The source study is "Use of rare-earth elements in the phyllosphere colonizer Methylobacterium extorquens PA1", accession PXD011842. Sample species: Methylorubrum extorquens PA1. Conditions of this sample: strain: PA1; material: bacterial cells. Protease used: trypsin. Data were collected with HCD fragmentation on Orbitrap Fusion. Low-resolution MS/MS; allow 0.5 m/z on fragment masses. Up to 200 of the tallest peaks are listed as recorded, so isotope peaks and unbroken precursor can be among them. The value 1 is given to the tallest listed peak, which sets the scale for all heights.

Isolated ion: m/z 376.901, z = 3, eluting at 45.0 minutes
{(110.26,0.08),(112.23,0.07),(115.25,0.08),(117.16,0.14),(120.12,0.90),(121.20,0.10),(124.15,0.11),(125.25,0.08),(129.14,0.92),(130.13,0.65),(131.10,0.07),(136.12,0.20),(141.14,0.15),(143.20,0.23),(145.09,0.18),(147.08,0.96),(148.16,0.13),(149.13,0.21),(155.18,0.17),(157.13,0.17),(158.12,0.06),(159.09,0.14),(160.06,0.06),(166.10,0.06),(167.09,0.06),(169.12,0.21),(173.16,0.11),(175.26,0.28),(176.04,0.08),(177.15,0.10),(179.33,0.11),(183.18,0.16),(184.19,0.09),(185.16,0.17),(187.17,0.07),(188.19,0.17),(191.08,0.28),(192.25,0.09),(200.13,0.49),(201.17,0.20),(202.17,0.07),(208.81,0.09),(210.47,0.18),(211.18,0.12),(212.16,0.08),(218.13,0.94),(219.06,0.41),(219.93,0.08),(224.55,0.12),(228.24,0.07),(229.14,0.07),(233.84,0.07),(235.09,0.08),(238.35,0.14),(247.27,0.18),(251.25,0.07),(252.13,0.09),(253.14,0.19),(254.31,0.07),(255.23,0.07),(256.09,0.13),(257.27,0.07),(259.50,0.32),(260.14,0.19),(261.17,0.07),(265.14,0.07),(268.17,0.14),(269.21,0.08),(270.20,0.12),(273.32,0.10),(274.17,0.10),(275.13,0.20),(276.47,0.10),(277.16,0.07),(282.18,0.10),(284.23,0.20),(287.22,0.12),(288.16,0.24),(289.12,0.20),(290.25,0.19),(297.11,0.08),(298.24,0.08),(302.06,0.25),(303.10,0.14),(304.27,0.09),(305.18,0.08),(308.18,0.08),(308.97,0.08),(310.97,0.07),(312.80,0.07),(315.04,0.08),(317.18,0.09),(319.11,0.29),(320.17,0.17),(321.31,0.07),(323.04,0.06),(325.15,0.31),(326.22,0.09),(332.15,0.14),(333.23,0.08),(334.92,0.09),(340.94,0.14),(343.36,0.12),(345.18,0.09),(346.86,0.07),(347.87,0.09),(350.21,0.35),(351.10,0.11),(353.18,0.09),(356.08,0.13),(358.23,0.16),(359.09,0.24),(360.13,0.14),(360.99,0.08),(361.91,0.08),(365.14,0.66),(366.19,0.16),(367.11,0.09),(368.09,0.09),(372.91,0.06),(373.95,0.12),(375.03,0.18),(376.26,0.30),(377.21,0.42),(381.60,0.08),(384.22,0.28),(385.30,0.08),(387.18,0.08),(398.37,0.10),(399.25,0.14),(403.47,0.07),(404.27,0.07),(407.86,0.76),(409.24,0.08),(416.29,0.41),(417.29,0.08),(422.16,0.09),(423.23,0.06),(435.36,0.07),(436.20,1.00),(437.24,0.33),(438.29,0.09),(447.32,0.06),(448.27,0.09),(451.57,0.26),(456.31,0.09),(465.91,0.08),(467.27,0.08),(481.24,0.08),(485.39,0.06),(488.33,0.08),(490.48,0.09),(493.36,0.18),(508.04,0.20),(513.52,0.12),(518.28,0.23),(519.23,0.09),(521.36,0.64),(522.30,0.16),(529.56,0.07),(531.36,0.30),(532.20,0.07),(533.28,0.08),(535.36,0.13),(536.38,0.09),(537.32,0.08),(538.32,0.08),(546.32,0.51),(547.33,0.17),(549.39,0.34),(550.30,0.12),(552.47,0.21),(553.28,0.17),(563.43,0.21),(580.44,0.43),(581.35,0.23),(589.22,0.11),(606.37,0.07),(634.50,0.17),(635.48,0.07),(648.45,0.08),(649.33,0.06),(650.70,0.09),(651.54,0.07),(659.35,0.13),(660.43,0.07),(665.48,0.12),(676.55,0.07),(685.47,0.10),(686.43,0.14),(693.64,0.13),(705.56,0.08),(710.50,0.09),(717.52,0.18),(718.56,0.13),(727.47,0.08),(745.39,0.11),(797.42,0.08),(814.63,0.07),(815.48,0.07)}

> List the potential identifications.
* NLRPVLAFAK | almost certain, 99%

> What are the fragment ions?
120.12 → Imm-F
129.14 → y1-18
147.08 → y1
200.13 → a2 or y2-18
218.13 → y2
275.13 → y5^2
325.15 → y6^2
365.14 → y3
384.22 → b3
385.30 → b3 13C
436.20 → y4
437.24 → y4 13C
456.31 → b8^2
481.24 → b4
508.04 → y9^2
549.39 → y5
550.30 → y5 13C
580.44 → b5
648.45 → y6
745.39 → y7